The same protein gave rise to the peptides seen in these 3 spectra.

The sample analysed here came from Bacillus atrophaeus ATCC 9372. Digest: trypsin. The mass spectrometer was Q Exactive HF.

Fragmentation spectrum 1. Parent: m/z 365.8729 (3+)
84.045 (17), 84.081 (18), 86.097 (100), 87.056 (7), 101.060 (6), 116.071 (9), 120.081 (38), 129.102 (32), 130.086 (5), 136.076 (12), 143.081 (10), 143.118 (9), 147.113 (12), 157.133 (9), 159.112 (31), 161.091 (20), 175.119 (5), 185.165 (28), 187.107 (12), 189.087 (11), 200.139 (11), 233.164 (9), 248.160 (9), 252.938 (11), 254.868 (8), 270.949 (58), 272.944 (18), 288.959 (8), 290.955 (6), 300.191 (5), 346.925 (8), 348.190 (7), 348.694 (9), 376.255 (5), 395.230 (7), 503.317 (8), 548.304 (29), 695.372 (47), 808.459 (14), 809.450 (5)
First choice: TSVIFGDKTK, near certain
Fragment annotation: 84.081 is imm(K-NH3); 86.097 is imm(L/I); 116.071 is y2-NH3^2+; 120.081 is imm(F); 129.102 is y1-H2O; 130.086 is y1-NH3; 147.113 is y1; 159.112 is int(SV-CO); 161.091 is a2; 187.107 is int(SV); 189.087 is b2; 248.160 is y2; 300.191 is int(SVI); 348.190 is y6^2+; 376.255 is y3; 548.304 is b5; 695.372 is y6; 808.459 is y7

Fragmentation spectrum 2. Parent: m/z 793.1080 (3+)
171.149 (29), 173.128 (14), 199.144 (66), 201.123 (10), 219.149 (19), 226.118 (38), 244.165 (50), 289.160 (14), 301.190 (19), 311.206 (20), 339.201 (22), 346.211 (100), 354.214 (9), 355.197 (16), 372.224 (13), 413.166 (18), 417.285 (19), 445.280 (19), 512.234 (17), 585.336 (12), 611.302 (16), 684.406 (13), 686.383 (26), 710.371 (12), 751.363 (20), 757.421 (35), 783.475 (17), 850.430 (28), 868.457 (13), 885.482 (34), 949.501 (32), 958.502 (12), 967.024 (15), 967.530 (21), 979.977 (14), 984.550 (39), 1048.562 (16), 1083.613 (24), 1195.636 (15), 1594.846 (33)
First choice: VVFVPGALPGEEVVVQATNVQPK, near certain
Fragment annotation: 171.149 is a2; 199.144 is b2; 226.118 is int(QP); 244.165 is y2; 339.201 is int(PGAL); 346.211 is b3; 354.214 is y3-H2O; 355.197 is y3-NH3; 372.224 is y3; 413.166 is int(PGEE); 417.285 is a4; 445.280 is b4; 512.234 is int(PGEEV); 585.336 is y5; 611.302 is int(PGEEVV); 686.383 is y6; 757.421 is y7; 783.475 is b8; 868.457 is y8-NH3; 885.482 is y8; 958.502 is y19-NH3^2+; 967.024 is y19^2+; 967.530 is y9-NH3; 984.550 is y9; 1083.613 is y10; 1195.636 is b12; 1594.846 is y15

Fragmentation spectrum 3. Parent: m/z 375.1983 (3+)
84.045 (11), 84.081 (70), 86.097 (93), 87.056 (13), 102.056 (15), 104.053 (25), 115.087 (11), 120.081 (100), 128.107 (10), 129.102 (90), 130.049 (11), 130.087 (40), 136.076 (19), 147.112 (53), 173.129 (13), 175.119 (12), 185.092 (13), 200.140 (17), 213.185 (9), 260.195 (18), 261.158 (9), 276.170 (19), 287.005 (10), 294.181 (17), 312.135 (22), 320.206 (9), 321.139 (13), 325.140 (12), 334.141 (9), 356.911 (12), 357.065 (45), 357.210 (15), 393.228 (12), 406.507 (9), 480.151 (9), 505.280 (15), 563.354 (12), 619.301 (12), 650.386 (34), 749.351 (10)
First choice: FKVEDMNIK, near certain
Fragment annotation: 84.045 is imm(E-H2O); 84.081 is imm(K-NH3); 86.097 is imm(L/I); 87.056 is imm(N); 102.056 is imm(E); 104.053 is imm(M); 120.081 is imm(F); 129.102 is y1-H2O; 130.087 is y1-NH3; 147.112 is y1; 260.195 is y2; 276.170 is b2; 357.210 is y3-NH3; 505.280 is y4; 619.301 is b5; 749.351 is y6

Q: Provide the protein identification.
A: RNA methyltransferase (BATR1942_01625, A0ABM5LU84).

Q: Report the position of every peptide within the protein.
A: VVFVPGALPGEEVVVQATNVQPK (39-61), FKVEDMNIK (119-127), TSVIFGDKTK (261-270).

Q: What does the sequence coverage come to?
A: The sequence coverage is 42 of 466 residues, equal to 9%.